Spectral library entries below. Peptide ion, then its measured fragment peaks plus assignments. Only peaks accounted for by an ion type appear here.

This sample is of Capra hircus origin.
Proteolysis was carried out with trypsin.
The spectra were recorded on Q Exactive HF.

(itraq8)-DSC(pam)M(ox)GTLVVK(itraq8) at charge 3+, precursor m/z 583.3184
451.314 = 100.0 [y1]; 550.383 = 92.4 [y2]; 420.235 = 60.1 [b1]; 507.267 = 45.8 [b2]; 681.314 = 43.7 [b3];
649.451 = 34.8 [y3]; 968.408 = 32.6 [b6-H2O]; 653.318 = 20.4 [a3]; 986.418 = 20.2 [b6]; 828.349 = 17.0 [b4];
885.371 = 15.4 [b5]; 305.209 = 14.0 [tag ion]; 762.535 = 11.4 [y4]; 489.257 = 11.2 [b2-H2O]; 663.303 = 10.6 [b3-H2O];
764.349 = 10.6 [b4-CH4SO]; 205.064 = 10.0 [internal M(ox)G]; 922.420 = 10.0 [b6-CH4SO]; 821.372 = 9.9 [b5-CH4SO]; 1099.507 = 8.9 [b7];
479.273 = 7.2 [a2]; 958.424 = 6.7 [a6]
Probability correct: 0.90

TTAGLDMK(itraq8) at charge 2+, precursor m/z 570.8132
185.092 = 100.0 [b2-H2O]; 451.313 = 58.6 [y1]; 582.353 = 46.9 [y2]; 175.107 = 45.3 [a2]; 697.382 = 39.9 [y3];
203.103 = 31.3 [b2]; 256.130 = 22.0 [b3-H2O]; 230.114 = 18.0 [internal TAG]; 305.209 = 15.2 [tag ion]; 286.140 = 14.7 [internal GLD];
867.484 = 14.0 [y5]; 331.161 = 10.5 [b4]; 212.104 = 10.1 [internal TAG-H2O]; 104.053 = 9.4 [M immonium]; 938.526 = 7.6 [y6];
313.151 = 7.0 [b4-H2O]; 810.465 = 6.9 [y4]; 242.150 = 6.2 [internal AGL]; 357.177 = 5.6 [internal AGLD]
Probability correct: 0.99

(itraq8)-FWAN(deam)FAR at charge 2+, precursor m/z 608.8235
393.225 = 100.0 [y3]; 175.119 = 46.2 [y1]; 508.251 = 24.2 [y4]; 452.275 = 17.0 [b1]; 229.130 = 13.4 [y2-NH3];
158.092 = 11.3 [y1-NH3]; 579.289 = 10.0 [y5]; 491.226 = 7.7 [y4-NH3]; 376.198 = 6.7 [y3-NH3]; 424.284 = 6.5 [a1];
159.092 = 6.1 [W immonium]; 709.398 = 6.0 [b3]; 765.366 = 5.7 [y6]; 246.155 = 5.6 [y2]; 235.109 = 5.4 [internal N(deam)F-CO];
824.415 = 5.4 [b4]; 263.103 = 5.3 [internal N(deam)F]; 112.087 = 5.2 [R-NH3 immonium]; 638.357 = 4.6 [b2]; 191.119 = 4.3 [internal FA-CO];
748.351 = 4.3 [y6-NH3]; 562.266 = 3.8 [y5-NH3]; 219.113 = 3.2 [internal FA]
Probability correct: 0.99

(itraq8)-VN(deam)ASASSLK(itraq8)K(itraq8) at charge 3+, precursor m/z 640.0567
519.304 = 100.0 [b2]; 404.277 = 86.9 [b1]; 451.314 = 66.8 [y1]; 305.209 = 43.6 [tag ion]; 590.342 = 24.5 [b3];
700.437 = 23.7 [y8++]; 376.283 = 19.7 [a1]; 677.372 = 13.7 [b4]; 757.951 = 13.1 [y9++]; 748.408 = 8.5 [b5];
659.362 = 7.6 [b4-H2O]; 835.441 = 6.8 [b6]; 585.883 = 6.7 [y5++]; 542.367 = 5.3 [y4++]; 817.434 = 5.2 [b6-H2O];
883.611 = 5.2 [y2]; 621.402 = 5.1 [y6++]
Probability correct: 0.99